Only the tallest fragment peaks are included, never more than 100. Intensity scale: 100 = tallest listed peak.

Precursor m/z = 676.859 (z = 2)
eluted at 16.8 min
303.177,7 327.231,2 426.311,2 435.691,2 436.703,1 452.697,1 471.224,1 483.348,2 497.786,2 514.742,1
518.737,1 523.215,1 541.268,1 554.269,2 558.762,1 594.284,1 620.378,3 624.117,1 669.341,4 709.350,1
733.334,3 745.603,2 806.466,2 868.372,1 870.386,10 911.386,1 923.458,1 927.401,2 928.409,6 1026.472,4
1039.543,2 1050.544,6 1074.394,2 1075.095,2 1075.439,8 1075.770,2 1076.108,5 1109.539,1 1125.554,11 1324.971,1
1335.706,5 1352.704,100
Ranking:
1. KVVVGHWEDQR (prob. 99%)
Modifications: none
Bond coverage: 7 of 10
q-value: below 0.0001
Organism: Flavobacterium johnsoniae
Observed mass: 1351.703 Da
Ions assigned: 303.177 [y2]; 426.311 [b4]; 435.691 [y6++]; 554.269 [y9-H2O++]; 620.378 [b6]; 733.334 [y5]; 806.466 [b7]; 870.386 [y6]; 927.401 [y7]; 1026.472 [y8]; 1050.544 [b9]; 1125.554 [y9]; 1352.704 [parent]

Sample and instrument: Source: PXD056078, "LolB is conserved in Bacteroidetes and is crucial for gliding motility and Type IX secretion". Sample from Flavobacterium johnsoniae. The enzyme used for digestion was trypsin. The data come from timsTOF Pro.